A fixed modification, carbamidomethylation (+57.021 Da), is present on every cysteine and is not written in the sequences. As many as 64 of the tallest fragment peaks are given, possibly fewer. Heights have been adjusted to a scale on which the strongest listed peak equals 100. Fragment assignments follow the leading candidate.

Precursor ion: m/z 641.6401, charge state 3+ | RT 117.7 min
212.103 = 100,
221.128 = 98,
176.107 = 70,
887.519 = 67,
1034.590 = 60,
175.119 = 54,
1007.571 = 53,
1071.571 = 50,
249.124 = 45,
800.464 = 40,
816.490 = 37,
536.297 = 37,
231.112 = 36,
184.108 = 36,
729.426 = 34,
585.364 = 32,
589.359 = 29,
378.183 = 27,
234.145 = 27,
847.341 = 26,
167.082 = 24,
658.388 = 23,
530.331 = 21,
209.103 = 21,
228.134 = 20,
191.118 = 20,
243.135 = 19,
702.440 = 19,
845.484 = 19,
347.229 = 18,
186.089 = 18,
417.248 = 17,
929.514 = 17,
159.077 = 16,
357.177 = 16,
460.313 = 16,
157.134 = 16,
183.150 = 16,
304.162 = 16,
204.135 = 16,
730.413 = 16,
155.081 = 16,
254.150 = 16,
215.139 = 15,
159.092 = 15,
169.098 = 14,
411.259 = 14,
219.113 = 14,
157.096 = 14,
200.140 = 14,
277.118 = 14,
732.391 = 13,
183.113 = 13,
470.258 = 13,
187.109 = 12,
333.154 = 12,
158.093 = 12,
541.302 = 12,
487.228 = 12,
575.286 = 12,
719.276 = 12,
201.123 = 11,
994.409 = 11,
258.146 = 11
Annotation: y1 +R 175.119, y2 +E 304.162, y3 +L 417.248, y4 +L 530.331, y5 +Q 658.388, y6 +A 729.426, y7 +A 800.464, y8 +E 929.514, b2 +AP 169.098, b7 719.276, b9 +AG 847.341, b10 +F 994.409, y1-NH3 158.093
Call: APFCGAN[Deamidated]AGFEAAQLLER (probable, 95%)
Molecular formula: C84H127N23O27S; Monoisotopic mass: 1921.8992 Da; Mass error: -0.4 ppm; Cleavages seen: 11 of 17; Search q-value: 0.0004; Protein: DUF484 family protein (Rmet_0056, Q1LSD4); Protein positions: 142-159; Protein's organism: Cupriavidus metallidurans; Stretches of unproven order: A1-P2, F3-N7, A8-G9

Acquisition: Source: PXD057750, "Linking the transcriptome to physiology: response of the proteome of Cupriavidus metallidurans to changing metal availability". Sample origin: Cupriavidus metallidurans CH34. The sample: medium: Tris-buffered mineral salt medium with sodium gluconate. The enzyme used for digestion was trypsin. Acquisition: HCD on Orbitrap Exploris 480.